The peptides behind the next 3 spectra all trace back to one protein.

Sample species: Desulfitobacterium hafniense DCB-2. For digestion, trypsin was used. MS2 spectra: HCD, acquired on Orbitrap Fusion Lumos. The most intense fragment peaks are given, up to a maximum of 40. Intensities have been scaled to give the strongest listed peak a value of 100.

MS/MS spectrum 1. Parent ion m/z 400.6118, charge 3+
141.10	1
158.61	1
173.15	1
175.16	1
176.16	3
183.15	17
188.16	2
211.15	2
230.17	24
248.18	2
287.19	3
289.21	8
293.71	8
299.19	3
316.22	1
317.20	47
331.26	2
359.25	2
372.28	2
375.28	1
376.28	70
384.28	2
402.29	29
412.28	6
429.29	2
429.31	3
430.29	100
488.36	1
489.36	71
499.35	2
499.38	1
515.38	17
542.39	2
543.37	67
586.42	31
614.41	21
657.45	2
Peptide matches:
- [TMT6plex]-SLLAPLK[TMT6plex] | 99%
Fragment ions: 183.15 int PL-CO, 211.15 int PL, 230.17 intact tag, 289.21 a1, 293.71 y3²⁺, 317.20 b1, 359.25 y1-NH3, 376.28 y1, 402.29 a2, 412.28 b2-H2O, 430.29 b2, 489.36 y2, 515.38 a3, 543.37 b3, 586.42 y3, 614.41 b4, 657.45 y4

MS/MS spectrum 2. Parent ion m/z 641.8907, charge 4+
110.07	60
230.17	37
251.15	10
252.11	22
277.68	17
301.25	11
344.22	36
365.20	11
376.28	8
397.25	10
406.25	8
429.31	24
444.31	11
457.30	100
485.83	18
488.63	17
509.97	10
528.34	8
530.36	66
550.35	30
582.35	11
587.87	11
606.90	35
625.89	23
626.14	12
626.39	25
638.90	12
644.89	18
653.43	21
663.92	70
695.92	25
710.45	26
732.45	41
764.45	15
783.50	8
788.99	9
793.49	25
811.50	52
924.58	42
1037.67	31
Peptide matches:
- [TMT6plex]-NIPVGTLLHNIEM[Oxidation]K[TMT6plex]PGK[TMT6plex] | 99%
Fragment ions: 110.07 immonium H, 230.17 intact tag, 251.15 int LH, 252.11 int HN, 344.22 b1, 365.20 int LHN, 376.28 y1, 429.31 a2, 444.31 y4²⁺, 457.30 b2, 509.97 y9³⁺, 530.36 y3, 550.35 y6-CH4SO²⁺, 582.35 y6²⁺, 587.87 b9²⁺, 606.90 y7-CH4SO²⁺, 625.89 precursor-CH4SO⁴⁺, 626.14 precursor-CH4SO⁴⁺ iso1, 626.39 precursor-CH4SO⁴⁺ iso2, 638.90 y7²⁺, 644.89 b10²⁺, 653.43 b4, 663.92 y8-CH4SO²⁺, 695.92 y8²⁺, 710.45 b5, 732.45 y9-CH4SO²⁺, 764.45 y9²⁺, 783.50 a6, 793.49 b6-H2O, 811.50 b6, 924.58 b7, 1037.67 b8

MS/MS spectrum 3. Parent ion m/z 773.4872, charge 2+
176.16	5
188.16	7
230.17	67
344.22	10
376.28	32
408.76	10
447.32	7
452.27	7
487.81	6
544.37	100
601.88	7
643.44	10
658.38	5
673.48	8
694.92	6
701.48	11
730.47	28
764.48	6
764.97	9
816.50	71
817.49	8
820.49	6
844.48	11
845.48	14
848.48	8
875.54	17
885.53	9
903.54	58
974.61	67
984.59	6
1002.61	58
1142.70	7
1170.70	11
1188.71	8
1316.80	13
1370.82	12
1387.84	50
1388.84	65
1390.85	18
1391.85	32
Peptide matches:
- [TMT6plex]-NK[TMT6plex]DSVPAK[TMT6plex] | 99%
Fragment ions: 230.17 intact tag, 344.22 b1, 376.28 y1, 447.32 y2, 452.27 b4²⁺, 544.37 y3, 601.88 y7²⁺, 643.44 y4, 673.48 a2, 701.48 b2, 730.47 y5, 764.48 precursor-H2O²⁺, 764.97 precursor-NH3²⁺, 816.50 b3, 875.54 a4, 885.53 b4-H2O, 903.54 b4, 974.61 a5, 984.59 b5-H2O, 1002.61 b5, 1142.70 a7, 1170.70 b7

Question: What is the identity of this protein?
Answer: Large ribosomal subunit protein uL2 (rplB, B8G1W9).

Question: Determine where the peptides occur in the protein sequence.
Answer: SLLAPLK (32-38), NKDSVPAK (70-77), NIPVGTLLHNIEMKPGK (134-150).

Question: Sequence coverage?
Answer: Residue count: 32 covered of 276 total (12%).